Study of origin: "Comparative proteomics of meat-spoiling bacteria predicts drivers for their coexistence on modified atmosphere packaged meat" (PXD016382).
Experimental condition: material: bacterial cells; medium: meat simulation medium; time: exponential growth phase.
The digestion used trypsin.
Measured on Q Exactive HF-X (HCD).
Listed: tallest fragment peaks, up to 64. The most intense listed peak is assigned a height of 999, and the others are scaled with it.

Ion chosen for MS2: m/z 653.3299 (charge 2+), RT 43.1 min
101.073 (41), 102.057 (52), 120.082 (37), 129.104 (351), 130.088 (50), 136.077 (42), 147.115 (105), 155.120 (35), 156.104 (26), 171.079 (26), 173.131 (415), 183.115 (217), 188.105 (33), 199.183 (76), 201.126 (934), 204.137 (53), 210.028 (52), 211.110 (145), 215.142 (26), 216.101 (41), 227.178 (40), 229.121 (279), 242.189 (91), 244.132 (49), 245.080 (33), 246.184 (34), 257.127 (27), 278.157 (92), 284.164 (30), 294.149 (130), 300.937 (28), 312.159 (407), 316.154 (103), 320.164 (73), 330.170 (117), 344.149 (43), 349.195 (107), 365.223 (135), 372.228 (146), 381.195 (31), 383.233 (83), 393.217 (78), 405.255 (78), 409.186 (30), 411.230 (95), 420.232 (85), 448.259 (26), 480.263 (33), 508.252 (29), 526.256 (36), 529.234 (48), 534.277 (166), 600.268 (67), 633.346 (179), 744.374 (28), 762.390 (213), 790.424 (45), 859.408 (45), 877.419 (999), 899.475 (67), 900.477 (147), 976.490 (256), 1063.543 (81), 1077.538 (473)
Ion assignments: 147.115 = y1 | 278.157 = y2 | 349.195 = y3 | 420.232 = y4 | 534.277 = y5 | 633.346 = y6 | 762.390 = y7 | 877.419 = y8 | 976.490 = y9 | 1077.538 = y10 | 229.121 = b2 | 330.170 = b3 | 129.104 = y1-H2O | 130.088 = y1-NH3 | 744.374 = y7-H2O | 859.408 = y8-H2O | 211.110 = b2-H2O | 312.159 = b3-H2O | 411.230 = b4-H2O | 526.256 = b5-H2O | 102.057 = a1 | 201.126 = a2 | 245.080 = internal DE | 257.127 = internal NAA | 316.154 = internal TVD | 344.149 = internal VDE
Best match: EVTVDEVNAAMK (99%)
Modifications: none; Elemental formula: C54H92N14O21S; Precursor error: +13.0 ppm; Explained intensity: 67%; Cleavages seen: 10 of 11; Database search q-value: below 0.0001; Residues whose order the peaks leave open: E1-V2